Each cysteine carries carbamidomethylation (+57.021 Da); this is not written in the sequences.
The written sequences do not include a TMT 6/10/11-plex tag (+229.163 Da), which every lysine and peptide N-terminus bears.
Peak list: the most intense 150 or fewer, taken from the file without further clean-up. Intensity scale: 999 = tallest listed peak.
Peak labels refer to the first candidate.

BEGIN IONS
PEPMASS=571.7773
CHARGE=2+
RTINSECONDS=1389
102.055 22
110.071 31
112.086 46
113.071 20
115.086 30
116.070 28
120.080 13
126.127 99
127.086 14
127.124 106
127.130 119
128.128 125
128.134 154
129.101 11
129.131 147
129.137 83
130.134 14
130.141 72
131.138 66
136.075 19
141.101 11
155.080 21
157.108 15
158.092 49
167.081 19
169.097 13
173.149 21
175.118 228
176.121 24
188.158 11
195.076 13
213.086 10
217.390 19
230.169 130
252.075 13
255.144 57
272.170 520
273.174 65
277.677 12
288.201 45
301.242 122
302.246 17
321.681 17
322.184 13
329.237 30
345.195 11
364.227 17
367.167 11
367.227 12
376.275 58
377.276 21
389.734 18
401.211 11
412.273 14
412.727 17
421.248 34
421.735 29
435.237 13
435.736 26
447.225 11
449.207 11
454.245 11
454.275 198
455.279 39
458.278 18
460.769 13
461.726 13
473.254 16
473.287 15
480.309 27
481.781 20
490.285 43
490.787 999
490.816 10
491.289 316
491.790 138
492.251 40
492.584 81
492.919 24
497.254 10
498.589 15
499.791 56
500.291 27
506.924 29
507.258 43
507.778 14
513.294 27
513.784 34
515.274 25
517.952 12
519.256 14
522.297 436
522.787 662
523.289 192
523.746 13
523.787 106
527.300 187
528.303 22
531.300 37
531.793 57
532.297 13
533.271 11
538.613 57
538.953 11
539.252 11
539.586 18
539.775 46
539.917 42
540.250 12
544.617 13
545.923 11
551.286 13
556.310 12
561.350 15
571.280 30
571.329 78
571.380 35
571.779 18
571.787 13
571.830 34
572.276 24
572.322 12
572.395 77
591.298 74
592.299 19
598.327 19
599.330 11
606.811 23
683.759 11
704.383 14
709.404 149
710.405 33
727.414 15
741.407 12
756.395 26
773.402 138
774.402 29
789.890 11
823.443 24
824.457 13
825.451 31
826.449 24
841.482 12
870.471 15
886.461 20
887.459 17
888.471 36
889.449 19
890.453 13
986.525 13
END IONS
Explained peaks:
y1 +R 175.118
y2 +P 272.170
b1 +V 329.237
b3 +M[Oxidation]D 591.298
b4 +L 704.383
y1-H2O 157.108
y1-NH3 158.092
y2-NH3 255.144
y4-H3PO4 454.275
b2-CH4SO 412.273
b3-CH4SO 527.300
b5-H3PO4 773.402
a1 301.242
precursor-H3PO4^2 522.787
precursor-CH4SO^2 539.775
precursor^2 571.779
Imm-R-NH3 112.086
tag ion 230.169
tag reporter 126.127
tag reporter 127.124
tag reporter 127.130
tag reporter 128.128
tag reporter 128.134
tag reporter 129.131
tag reporter 129.137
tag reporter 130.134
tag reporter 130.141
tag reporter 131.138
y1 iso1 176.121
y2 iso1 273.174
a1 iso1 302.246
y4-H3PO4 iso1 455.279
precursor-H3PO4^2 iso1 523.289
precursor-H3PO4^2 iso2 523.787
b3-CH4SO iso1 528.303
precursor^2 iso1 572.276
b3 iso1 592.299
b5-H3PO4 iso1 774.402
Match: VM[Oxidation]DLS[Phospho]PR (0.98)
Molecular formula: C42[13C]4H81N11[15N]O17PS; Monoisotopic mass: 1141.5406 Da; Mass error: -0.4 ppm; Intensity explained: 48%; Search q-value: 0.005; Source protein: Zinc finger homeobox protein 3 (zfhx3b, A0A8M9QI68); Protein positions: 2920-2926; Taxon: Danio rerio; Measured neutral mass: 1141.540 Da; Order taken from the database: M2-D3

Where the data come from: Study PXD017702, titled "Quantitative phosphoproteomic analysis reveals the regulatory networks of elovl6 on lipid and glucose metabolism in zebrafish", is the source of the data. The sample under study is from Danio rerio. Sample details: material: liver; extract: IMAC phosphopeptide enrichment; tmt mix: wild type and elovl6 knockout livers. The proteins had been digested by trypsin. Spectra were acquired by HCD fragmentation; the instrument was Q Exactive Plus.